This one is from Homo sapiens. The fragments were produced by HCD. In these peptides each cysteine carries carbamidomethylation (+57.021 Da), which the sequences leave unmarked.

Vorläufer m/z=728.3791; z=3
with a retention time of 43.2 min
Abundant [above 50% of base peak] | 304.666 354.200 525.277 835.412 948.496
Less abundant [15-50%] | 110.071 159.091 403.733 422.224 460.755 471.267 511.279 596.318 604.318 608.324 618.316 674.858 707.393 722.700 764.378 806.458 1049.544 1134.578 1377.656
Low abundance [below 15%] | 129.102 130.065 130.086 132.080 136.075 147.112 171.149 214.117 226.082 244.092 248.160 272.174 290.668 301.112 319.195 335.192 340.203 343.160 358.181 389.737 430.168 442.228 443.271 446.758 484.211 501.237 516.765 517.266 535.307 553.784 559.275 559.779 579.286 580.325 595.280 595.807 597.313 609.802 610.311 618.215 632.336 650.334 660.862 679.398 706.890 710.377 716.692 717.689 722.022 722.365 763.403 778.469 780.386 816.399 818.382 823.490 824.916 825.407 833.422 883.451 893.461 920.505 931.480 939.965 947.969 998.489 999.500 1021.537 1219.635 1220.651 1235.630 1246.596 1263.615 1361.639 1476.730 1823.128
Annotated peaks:
ion	m/z
y1 +K	147.112
y2 +T	248.160
y3 +S	335.192
y4 +S	422.224
y5 +I	535.307
y6 +D	650.334
y7 +N	764.378
y8 +A	835.412
y9 +I	948.496
y10 +W	1134.578
y11 +E	1263.615
y12 +N	1377.656
y13 +V	1476.730
b3 +RSN	358.181
b4 +I	471.267
b5 +H	608.324
b5(2+)	304.666
b6 +V	707.393
b6(2+)	354.200
b7 +V	806.458
b7(2+)	403.733
b8 +N	920.505
b8(2+)	460.755
b9 +E	1049.544
b9(2+)	525.277
b10 +W	1235.630
b10(2+)	618.316
b11(2+) +I	674.858
b12(2+) +A	710.377
b14(2+) +ND	824.916
y1-H2O	129.102
y1-NH3	130.086
y8-NH3	818.382
y9-NH3	931.480
y10-NH3(2+)	559.275
y11-NH3	1246.596
b9-NH3(2+)	516.765
b10-NH3(2+)	609.802
b14-NH3(2+)	816.399
a4	443.271
a6	679.398
a7	778.469
precursor-NH3(3+)	722.700
internal-VN	214.117
internal-NE-H2O	226.082
internal-NE	244.092
internal-AND	301.112
internal-VNE	343.160
internal-NEW	430.168
internal-VVNE	442.228
imm H	110.071
imm W	159.091
b9-NH3(2+) iso1	517.266
Sequence: RSNIHVVNEWIANDISSTK
Confidence: near certain
Runners-up: n/a
Explained intensity: 83%; Measured neutral mass: 2182.115 Da